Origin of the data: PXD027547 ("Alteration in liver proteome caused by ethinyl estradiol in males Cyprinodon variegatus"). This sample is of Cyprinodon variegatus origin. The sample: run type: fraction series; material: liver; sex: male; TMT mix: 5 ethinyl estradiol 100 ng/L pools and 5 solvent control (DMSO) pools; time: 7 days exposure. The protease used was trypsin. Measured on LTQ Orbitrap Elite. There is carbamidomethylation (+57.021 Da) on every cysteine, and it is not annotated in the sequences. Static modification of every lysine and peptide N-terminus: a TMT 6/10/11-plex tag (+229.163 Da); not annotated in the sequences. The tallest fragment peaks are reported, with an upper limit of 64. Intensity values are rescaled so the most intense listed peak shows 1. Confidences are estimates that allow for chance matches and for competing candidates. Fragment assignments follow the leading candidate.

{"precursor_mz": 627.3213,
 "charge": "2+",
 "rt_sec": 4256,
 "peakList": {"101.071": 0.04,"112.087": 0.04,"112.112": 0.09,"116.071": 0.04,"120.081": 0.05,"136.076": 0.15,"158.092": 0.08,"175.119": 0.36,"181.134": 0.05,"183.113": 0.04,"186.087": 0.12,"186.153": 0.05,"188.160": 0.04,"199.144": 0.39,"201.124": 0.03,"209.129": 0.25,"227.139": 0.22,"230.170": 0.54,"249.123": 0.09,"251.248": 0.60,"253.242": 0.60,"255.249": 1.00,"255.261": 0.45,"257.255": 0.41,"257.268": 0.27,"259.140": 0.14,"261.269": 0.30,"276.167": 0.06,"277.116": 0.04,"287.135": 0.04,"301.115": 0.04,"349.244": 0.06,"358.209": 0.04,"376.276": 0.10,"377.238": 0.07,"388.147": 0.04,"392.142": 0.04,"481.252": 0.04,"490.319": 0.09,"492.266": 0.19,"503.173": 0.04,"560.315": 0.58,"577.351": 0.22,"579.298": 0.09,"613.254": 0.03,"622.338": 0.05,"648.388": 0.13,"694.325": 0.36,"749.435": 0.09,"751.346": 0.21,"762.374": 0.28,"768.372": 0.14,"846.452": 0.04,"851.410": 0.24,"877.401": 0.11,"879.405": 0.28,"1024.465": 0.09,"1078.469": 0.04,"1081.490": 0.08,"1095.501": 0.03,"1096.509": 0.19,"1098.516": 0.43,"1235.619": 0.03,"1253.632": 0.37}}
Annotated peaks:
| m/z | ion |
|---|---|
| 175.119 | y(1) |
| 276.167 | y(2) |
| 560.315 | y(5) |
| 762.374 | y(7) |
| 877.401 | y(8) |
| 377.238 | b(1) |
| 492.266 | b(2) |
| 579.298 | b(3) |
| 694.325 | b(4) |
| 751.346 | b(5) |
| 879.405 | b(6) |
| 158.092 | y(1)-NH3 |
| 259.140 | y(2)-NH3 |
| 358.209 | y(3)-NH3 |
| 349.244 | a(1) |
| 851.410 | a(6) |
| 1253.632 | p |
| 301.115 | int DGQ |
| 388.147 | int SDGQ |
| 101.071 | Q immonium |
| 112.087 | R-NH3 immonium |
| 120.081 | F immonium |
| 230.170 | whole tag |
Call: FDSDGQVTR
ID confidence: confident
Modifications: only the fixed ones; Chemical formula: C50[13C]4H85N14[15N]O19; Calculated monoisotopic mass: 1252.6251 Da; Precursor mass error: +2.4 ppm; Intensity explained: 37%; Bond coverage: 8 of 8